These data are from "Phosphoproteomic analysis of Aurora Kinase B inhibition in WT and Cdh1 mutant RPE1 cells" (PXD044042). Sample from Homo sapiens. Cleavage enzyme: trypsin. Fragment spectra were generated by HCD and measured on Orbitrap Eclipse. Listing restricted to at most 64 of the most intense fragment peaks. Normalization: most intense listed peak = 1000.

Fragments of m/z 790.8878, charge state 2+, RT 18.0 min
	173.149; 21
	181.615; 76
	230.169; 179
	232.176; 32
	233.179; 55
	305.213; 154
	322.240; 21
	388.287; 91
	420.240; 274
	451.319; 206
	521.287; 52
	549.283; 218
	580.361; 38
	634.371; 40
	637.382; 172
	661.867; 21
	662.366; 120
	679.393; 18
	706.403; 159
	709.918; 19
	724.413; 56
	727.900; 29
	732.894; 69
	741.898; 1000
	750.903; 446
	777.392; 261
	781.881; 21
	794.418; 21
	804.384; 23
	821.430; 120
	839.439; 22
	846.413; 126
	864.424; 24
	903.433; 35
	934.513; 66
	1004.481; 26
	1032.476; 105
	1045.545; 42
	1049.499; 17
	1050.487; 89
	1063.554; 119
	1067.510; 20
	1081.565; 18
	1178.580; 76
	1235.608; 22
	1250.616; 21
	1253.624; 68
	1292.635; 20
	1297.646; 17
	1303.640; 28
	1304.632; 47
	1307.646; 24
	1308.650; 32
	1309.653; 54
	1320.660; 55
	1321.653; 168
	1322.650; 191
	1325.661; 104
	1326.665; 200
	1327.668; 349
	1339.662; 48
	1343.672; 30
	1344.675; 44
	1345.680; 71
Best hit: (tmtpro)-DELDS(ph)GEK(tmtpro)
Confidence in the match: 0.99
Modifications: a TMTpro tag on the N-terminus, phosphorylation on S5 and a TMTpro tag on K8
Elemental formula: C51[13C]14H108N11[15N]4O27P
Precursor mass error: -1.1 ppm
Backbone bonds with an ion: 7 of 7
From protein: Dystonin (DST, Q03001)
Taxon: Homo sapiens
Residues the ladder does not order: none
Peak identities: y1 (451.319); y2 (580.361); y3 (637.382); y4 (804.384); b1 (420.240); b2 (549.283); b3 (662.366); b4 (777.392); y4-H3PO4 (706.403); y5-H3PO4 (821.430); y6-H3PO4 (934.513); y7-H3PO4 (1063.554); b5-H3PO4 (846.413); b6-H3PO4 (903.433); a2 (521.287); a3 (634.371); prec-H3PO4^2 (741.898); prec-H2O^2 (781.881); tag ion (305.213)